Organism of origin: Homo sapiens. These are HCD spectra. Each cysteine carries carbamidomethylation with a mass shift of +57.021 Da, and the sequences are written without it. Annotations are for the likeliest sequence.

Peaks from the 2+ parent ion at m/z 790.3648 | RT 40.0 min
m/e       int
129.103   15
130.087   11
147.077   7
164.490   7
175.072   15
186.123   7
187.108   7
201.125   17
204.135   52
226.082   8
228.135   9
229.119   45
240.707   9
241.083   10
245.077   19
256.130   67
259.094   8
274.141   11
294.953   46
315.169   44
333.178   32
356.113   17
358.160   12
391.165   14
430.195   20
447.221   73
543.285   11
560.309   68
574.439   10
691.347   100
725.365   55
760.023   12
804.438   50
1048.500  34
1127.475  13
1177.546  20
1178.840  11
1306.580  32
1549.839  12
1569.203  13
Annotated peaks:
204.135,y2 +GK
333.178,y3 +E
447.221,y4 +N
560.309,y5 +L
691.347,y6 +M
804.438,y7 +L
1048.500,y9 +DE
1177.546,y10 +E
1306.580,y11 +E
175.072,b2 +SS
274.141,b3 +V
129.103,y1-H2O
130.087,y1-NH3
186.123,y2-H2O
187.108,y2-NH3
315.169,y3-H2O
430.195,y4-NH3
543.285,y5-NH3
256.130,b3-H2O
147.077,a2
201.125,VE-CO internal
228.135,LN internal
229.119,VE internal
241.083,EE-H2O internal
245.077,ED internal
259.094,EE internal
358.160,VEE internal
Plausible peptides:
1) SSVEEDELMLNEGK, very strong, 99%
Modified residues: none; Molecular formula: C64H106N16O28S; Monoisotopic mass: 1578.7083 Da; Share of listed intensity explained: 78%; Cleavages seen: 10 of 13; Protein: Transmembrane protein 200A (TMEM200A, Q86VY9); Protein positions: 224-237; Taxon: Homo sapiens; Neutral mass: 1578.715 Da